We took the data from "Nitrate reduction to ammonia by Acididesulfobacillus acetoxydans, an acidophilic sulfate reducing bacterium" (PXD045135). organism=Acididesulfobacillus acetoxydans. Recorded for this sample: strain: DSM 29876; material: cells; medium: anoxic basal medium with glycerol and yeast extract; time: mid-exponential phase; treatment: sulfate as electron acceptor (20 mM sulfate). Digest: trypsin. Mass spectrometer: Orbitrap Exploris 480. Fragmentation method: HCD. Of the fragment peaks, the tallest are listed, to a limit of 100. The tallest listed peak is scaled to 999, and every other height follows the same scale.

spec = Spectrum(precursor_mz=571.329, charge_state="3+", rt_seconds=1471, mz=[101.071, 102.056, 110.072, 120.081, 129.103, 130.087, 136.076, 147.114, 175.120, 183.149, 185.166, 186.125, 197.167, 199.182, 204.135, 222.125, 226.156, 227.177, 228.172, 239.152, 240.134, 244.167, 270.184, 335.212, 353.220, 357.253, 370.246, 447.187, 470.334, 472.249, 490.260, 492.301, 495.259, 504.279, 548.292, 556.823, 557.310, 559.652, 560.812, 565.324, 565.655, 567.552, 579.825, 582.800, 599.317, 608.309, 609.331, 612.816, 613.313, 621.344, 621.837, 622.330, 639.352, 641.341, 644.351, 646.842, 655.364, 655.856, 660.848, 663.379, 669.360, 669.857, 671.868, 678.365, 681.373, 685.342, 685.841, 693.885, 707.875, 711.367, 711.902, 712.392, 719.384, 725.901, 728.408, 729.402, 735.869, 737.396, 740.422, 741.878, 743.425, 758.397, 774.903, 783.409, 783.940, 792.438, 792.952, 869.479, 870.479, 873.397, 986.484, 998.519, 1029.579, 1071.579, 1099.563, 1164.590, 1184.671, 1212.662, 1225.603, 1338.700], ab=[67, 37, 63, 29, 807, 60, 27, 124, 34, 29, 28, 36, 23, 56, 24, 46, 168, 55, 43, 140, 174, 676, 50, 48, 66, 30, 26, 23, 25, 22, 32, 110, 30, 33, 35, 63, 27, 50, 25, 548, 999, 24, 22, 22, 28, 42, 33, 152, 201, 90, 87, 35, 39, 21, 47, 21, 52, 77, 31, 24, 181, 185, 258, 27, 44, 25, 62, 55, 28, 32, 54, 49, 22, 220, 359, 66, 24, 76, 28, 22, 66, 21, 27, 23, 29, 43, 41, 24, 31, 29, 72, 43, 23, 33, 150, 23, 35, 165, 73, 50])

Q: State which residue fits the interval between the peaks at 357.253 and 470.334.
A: Gap 113.081: leucine or isoleucine (L/I), residue mass 113.084.

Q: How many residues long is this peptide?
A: 14 amino acid residues.

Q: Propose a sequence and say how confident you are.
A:
#1 QKLTEELRDEILPK [99%]

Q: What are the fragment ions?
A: 101.07 (a1), 102.06 (imm E), 120.08 (b2-H2O++), 129.10 (y1-H2O), 130.09 (y1-NH3), 147.11 (y1), 199.18 (internal IL-CO), 226.16 (y2-H2O), 227.18 (internal IL), 239.15 (b2-H2O), 240.13 (b2-NH3), 244.17 (y2), 353.22 (b3-NH3), 357.25 (y3), 370.25 (b3), 470.33 (y4), 492.30 (y8++), 548.29 (b9-H2O++), 556.82 (y9++), 565.32 (p-H2O+++), 565.66 (p-NH3+++), 612.82 (b10-H2O++), 613.31 (b10-NH3++), 621.34 (y10++), 669.36 (b11-H2O++), 669.86 (b11-NH3++), 671.87 (y11++), 678.37 (b11++), 711.37 (b6-H2O), 725.90 (b12-H2O++), 728.41 (y12++), 783.94 (y13-NH3++), 1225.60 (b10-NH3), 1338.70 (b11-NH3)

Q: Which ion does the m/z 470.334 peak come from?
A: mz=470.334; ion=y4; description=the last 4 residues (ILPK), charge 1+

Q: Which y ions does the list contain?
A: y1, y2, y3, y4, y8, y9, y10, y11 and y12.

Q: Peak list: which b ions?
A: b3 and b11.